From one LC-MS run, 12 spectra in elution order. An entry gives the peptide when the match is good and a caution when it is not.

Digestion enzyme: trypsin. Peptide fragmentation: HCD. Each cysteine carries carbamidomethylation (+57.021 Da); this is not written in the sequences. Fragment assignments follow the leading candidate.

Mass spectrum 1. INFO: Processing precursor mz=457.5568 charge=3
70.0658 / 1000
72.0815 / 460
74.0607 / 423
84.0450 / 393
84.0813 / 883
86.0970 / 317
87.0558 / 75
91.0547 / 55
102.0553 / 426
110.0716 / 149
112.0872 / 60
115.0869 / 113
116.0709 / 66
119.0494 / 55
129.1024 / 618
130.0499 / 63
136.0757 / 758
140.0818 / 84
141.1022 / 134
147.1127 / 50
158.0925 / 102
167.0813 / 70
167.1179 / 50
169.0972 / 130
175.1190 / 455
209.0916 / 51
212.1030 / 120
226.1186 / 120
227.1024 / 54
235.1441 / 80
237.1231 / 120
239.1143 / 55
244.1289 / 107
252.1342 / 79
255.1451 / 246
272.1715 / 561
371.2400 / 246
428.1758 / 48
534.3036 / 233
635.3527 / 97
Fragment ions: 147.1127 = y1, 74.0607 = y1(2+), 239.1143 = b2, 129.1024 = y1-H2O, 84.0450 = Imm-E-H2O, 84.0813 = Imm-K-NH3, 86.0970 = Imm-L/I, 87.0558 = Imm-N, 102.0553 = Imm-E, 110.0716 = Imm-H
Leading candidate: HTEASEALANAEK [uncertain]

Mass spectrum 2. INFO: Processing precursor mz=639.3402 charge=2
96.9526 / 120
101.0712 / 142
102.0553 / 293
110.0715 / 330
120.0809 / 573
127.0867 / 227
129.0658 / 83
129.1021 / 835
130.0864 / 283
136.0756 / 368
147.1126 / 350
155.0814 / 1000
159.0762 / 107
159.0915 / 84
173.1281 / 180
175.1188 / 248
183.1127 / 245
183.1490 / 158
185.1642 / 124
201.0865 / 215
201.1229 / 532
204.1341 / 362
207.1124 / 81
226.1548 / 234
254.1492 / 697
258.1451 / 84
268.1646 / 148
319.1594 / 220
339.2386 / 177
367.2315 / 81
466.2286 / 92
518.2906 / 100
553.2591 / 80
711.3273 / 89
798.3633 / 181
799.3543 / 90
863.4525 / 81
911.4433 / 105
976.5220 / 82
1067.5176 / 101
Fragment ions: 147.1126 = y1, 204.1341 = y2, 319.1594 = y3, 466.2286 = y4, 553.2591 = y5, 711.3273 = y7, 798.3633 = y8, 911.4433 = y9, 268.1646 = b3, 367.2315 = b4, 129.1021 = y1-H2O, 130.0864 = y1-NH3, 183.1490 = a2, 339.2386 = a4, 254.1492 = int PGV, 120.0809 = Imm-F
Leading candidate: IPGVISASSFDGK [secure]
Chemical formula: C57H92N14O19 | Monoisotopic mass: 1276.6663 Da | Share of listed intensity explained: 46%

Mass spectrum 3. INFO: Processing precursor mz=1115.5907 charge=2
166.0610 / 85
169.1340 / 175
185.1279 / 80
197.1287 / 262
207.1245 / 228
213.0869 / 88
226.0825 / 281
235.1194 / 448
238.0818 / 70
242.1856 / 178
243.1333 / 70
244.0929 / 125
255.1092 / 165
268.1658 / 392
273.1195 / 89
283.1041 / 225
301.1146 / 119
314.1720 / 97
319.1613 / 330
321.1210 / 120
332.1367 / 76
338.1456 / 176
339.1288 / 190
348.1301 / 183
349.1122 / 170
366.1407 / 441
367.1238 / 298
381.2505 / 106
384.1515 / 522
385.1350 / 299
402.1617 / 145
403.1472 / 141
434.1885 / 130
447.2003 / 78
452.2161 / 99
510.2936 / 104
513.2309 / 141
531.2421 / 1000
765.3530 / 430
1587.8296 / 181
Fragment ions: 319.1613 = y3, 434.1885 = y4, 531.2421 = y5, 765.3530 = y7, 1587.8296 = y15, 244.0929 = b2, 301.1146 = b3, 402.1617 = b4, 513.2309 = y5-H2O, 226.0825 = b2-H2O, 283.1041 = b3-H2O, 384.1515 = b4-H2O, 385.1350 = b4-NH3, 273.1195 = a3, 169.1340 = int PV-CO, 185.1279 = int AI, 197.1287 = int PV, 207.1245 = int PH-CO, 213.0869 = int PD, 235.1194 = int PH, 242.1856 = int LK, 243.1333 = int IE, 268.1658 = int PVA, 314.1720 = int AIE, 381.2505 = int PVAI, 447.2003 = int PHPD, 510.2936 = int PVAIE
Leading candidate: ENGTLKPVAIELSLPHPDGDK [probable]
Chemical formula: C98H160N26O33 | Monoisotopic mass: 2229.1641 Da | Share of listed intensity explained: 74%

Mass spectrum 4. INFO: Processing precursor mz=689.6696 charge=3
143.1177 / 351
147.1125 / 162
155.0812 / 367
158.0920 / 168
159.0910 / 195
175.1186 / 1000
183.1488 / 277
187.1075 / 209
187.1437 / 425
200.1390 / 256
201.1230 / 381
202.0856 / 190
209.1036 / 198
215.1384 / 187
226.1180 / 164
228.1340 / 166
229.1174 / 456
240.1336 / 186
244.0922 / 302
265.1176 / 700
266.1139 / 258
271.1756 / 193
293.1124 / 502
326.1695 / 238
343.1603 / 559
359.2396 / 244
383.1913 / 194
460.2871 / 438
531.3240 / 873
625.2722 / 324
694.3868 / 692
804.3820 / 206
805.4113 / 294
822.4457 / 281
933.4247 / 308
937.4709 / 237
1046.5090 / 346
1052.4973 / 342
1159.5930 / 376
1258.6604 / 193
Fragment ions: 175.1186 = y1, 359.2396 = y3, 460.2871 = y4, 531.3240 = y5, 694.3868 = y6, 822.4457 = y7, 937.4709 = y8, 1052.4973 = y9, 229.1174 = b2, 343.1603 = b3, 158.0920 = y1-NH3, 271.1756 = y2-NH3, 805.4113 = y7-NH3, 201.1230 = a2, 155.0812 = int GP, 200.1390 = int NL-CO, 228.1340 = int NL, 244.0922 = int EN, 265.1176 = int YE-CO, 293.1124 = int YE, 326.1695 = int PLD, 383.1913 = int GPLD
Leading candidate: VENLYEGPLDDQYATAIR [secure]
Chemical formula: C91H139N23O32 | Monoisotopic mass: 2065.9956 Da | Share of listed intensity explained: 66%

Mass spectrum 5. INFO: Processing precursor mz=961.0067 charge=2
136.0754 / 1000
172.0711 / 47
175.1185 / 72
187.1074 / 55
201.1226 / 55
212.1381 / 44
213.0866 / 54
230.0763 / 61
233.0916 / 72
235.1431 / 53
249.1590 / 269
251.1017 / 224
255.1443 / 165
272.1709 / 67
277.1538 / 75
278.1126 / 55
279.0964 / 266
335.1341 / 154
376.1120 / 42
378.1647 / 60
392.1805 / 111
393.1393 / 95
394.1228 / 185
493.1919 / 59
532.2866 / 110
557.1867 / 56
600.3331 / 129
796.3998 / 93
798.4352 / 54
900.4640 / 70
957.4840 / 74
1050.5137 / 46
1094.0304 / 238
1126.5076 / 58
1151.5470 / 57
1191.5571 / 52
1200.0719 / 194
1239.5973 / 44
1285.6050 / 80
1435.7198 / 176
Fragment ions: 600.3331 = y6, 798.4352 = y8, 172.0711 = b2, 335.1341 = b3, 187.1074 = y2-NH3, 136.0754 = Imm-Y
Leading candidate: NGYYVVVGGITPTPLGEGK [uncertain]
Probable co-eluting peptide: IYDYDVYNDLGNPDSGENHARPVLGGSETYPYPR (4+, m/z 961.69): 175.1185 = y1, 272.1709 = y2, 277.1538 = b2, 392.1805 = b3, 532.2866 = y4, 796.3998 = y6, 1239.5973 = y11, 1435.7198 = y13

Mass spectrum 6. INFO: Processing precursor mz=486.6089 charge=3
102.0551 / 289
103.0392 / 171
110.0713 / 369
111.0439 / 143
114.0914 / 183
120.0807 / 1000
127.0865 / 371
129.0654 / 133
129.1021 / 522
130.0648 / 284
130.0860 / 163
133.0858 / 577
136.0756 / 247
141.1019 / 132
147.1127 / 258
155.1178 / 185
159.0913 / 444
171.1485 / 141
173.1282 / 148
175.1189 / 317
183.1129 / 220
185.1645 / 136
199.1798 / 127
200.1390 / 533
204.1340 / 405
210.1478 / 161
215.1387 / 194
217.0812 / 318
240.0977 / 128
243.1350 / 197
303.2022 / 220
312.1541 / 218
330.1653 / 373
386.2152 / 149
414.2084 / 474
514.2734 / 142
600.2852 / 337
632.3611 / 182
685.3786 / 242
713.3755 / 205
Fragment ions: 147.1127 = y1, 204.1340 = y2, 303.2022 = y3, 632.3611 = y6, 414.2084 = b3, 600.2852 = b4, 713.3755 = b5, 129.1021 = y1-H2O, 130.0860 = y1-NH3, 386.2152 = a3, 685.3786 = a5, 312.1541 = int LSE-H2O, 330.1653 = int LSE, 102.0551 = Imm-E, 159.0913 = Imm-W
Leading candidate: RQEWLLSELVGK [secure]
Chemical formula: C66H108N18O19 | Monoisotopic mass: 1456.8038 Da | Share of listed intensity explained: 41%

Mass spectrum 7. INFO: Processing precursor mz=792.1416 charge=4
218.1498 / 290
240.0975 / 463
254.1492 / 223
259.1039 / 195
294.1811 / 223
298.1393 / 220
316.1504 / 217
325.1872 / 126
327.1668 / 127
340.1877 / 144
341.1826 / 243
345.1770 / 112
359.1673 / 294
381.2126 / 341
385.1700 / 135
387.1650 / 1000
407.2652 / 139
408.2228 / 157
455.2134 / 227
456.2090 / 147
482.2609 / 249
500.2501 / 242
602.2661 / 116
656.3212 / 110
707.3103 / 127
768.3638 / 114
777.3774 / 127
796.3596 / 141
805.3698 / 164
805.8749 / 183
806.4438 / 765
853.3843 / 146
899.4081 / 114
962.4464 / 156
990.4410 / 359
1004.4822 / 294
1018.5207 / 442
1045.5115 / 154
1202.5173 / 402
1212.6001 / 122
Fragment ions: 218.1498 = y2, 381.2126 = y3, 482.2609 = y4, 806.4438 = y7, 1018.5207 = y9, 1212.6001 = y11, 777.3774 = y14(2+), 899.4081 = y16(2+), 1004.4822 = y18(2+), 1045.5115 = b11, 254.1492 = b3-H2O, 341.1826 = b4-H2O, 656.3212 = b7-H2O, 259.1039 = int SNG, 298.1393 = int SLD-H2O, 316.1504 = int SLD, 325.1872 = int PNL, 340.1877 = int PLE, 455.2134 = int PLED
Leading candidate: LSASLDSISNGIPLEDFGHGHPDPNLTYAK [probable]
Chemical formula: C140H213N37O47 | Monoisotopic mass: 3164.5415 Da | Share of listed intensity explained: 48%

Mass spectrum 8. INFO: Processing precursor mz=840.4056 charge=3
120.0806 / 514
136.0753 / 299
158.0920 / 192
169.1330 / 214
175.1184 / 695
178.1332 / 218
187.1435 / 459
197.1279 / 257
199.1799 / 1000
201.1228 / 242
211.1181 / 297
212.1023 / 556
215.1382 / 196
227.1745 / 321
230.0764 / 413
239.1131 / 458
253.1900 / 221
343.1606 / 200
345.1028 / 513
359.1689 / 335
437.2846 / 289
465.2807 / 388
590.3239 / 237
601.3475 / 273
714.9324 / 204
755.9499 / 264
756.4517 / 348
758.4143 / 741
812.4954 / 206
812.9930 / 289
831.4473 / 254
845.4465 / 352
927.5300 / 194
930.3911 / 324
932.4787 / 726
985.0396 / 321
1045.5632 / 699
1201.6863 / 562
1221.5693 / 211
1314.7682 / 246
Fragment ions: 175.1184 = y1, 831.4473 = y7, 1221.5693 = y10, 930.3911 = b9, 158.0920 = y1-NH3, 136.0753 = Imm-Y
Leading candidate: ETHGYVGADLAALCTEAALQCIR [uncertain]

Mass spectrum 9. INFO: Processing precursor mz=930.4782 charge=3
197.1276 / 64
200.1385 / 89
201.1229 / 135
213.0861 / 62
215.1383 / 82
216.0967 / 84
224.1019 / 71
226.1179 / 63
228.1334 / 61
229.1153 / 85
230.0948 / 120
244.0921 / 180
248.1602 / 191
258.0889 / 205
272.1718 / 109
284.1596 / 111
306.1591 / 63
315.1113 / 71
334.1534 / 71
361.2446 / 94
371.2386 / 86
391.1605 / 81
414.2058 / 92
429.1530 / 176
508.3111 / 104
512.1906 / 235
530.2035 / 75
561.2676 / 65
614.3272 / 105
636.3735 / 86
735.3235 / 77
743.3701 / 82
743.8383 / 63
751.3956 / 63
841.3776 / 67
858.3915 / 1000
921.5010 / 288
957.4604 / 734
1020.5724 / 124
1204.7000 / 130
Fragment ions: 248.1602 = y2, 361.2446 = y3, 508.3111 = y4, 636.3735 = y5, 751.3956 = y6, 921.5010 = y8, 1020.5724 = y9, 1204.7000 = y11, 414.2058 = b3, 614.3272 = b5, 743.3701 = b6, 858.3915 = b7, 957.4604 = b8, 743.8383 = b13(2+), 841.3776 = b7-NH3, 735.3235 = b13-NH3(2+), 197.1276 = int VP, 201.1229 = int TV, 215.1383 = int IT, 216.0967 = int NT, 230.0948 = int PC-CO, 244.0921 = int DQ, 258.0889 = int PC, 315.1113 = int PCG, 391.1605 = int DQF, 429.1530 = int PCGN, 530.2035 = int PCGNT
Leading candidate: RQETVEDVPCGNTVALVGLDQFITK [secure]
Chemical formula: C120H197N33O41S | Monoisotopic mass: 2788.4065 Da | Share of listed intensity explained: 80%

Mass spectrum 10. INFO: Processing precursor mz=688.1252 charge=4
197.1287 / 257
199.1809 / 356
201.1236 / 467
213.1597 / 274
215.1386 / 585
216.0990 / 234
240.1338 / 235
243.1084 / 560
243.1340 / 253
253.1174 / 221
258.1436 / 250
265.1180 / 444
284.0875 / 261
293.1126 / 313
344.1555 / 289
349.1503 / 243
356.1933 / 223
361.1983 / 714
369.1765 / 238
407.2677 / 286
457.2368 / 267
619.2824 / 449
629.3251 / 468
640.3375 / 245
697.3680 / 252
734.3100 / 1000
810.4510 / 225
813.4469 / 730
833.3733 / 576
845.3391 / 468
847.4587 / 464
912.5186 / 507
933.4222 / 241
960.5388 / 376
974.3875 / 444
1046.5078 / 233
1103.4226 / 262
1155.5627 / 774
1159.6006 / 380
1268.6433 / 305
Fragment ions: 640.3375 = y5, 697.3680 = y6, 810.4510 = y7, 1155.5627 = y10, 1268.6433 = y11, 629.3251 = b6, 813.4469 = b8, 912.5186 = b9, 258.1436 = y2-H2O, 216.0990 = int TGG, 243.1084 = int GGQ, 344.1555 = int TGGQ, 356.1933 = int GGQL
Leading candidate: KSGLQDLAVLTGGQLITEDLGHNLEK [probable]
Chemical formula: C119H201N33O41 | Monoisotopic mass: 2748.4658 Da | Share of listed intensity explained: 33%

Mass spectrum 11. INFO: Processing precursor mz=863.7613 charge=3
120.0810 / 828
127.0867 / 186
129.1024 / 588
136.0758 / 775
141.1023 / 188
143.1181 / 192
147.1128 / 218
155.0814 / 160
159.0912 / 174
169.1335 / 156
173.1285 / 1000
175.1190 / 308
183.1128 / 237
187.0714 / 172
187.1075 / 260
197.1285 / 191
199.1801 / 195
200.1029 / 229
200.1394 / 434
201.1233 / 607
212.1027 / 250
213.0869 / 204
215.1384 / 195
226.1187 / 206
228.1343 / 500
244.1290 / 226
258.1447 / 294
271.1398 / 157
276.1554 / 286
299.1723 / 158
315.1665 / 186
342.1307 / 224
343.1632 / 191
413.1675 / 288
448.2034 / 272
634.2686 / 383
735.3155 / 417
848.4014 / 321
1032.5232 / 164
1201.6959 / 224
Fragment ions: 147.1128 = y1, 276.1554 = y2, 448.2034 = y4, 634.2686 = y6, 735.3155 = y7, 848.4014 = y8, 1032.5232 = y10, 201.1233 = b2, 315.1665 = b3, 129.1024 = y1-H2O, 258.1447 = y2-H2O, 183.1128 = b2-H2O, 173.1285 = a2, 187.0714 = int GE, 197.1285 = int LT-H2O, 200.1029 = int QA, 200.1394 = int IN-CO, 212.1027 = int NP, 213.0869 = int PD, 215.1384 = int LT, 228.1343 = int IN, 271.1398 = int QAA, 299.1723 = int AVQ, 342.1307 = int PDE, 413.1675 = int PDEA, 136.0758 = Imm-Y
Leading candidate: SINPDEAVAYGAAVQAAILTGEGDEK [probable]
Chemical formula: C111H177N29O42 | Monoisotopic mass: 2588.2606 Da | Share of listed intensity explained: 71%

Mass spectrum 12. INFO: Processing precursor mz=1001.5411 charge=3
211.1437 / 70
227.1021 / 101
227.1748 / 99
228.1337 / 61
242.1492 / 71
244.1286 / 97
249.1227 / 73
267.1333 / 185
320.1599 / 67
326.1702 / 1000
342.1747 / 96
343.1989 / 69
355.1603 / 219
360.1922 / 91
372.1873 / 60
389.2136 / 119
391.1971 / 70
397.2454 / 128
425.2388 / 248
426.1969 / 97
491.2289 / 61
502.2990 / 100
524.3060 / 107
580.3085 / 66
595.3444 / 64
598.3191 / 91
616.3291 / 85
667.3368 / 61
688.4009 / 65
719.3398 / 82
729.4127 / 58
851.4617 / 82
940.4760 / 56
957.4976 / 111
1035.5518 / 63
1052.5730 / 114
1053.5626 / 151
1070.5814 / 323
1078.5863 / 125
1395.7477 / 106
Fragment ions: 389.2136 = y3, 502.2990 = y4, 688.4009 = y6, 851.4617 = y7, 1078.5863 = y10, 227.1748 = b2, 372.1873 = y3-NH3
Leading candidate: LLEPVYMVEIQAPEQALGGIYSVLNQK [uncertain]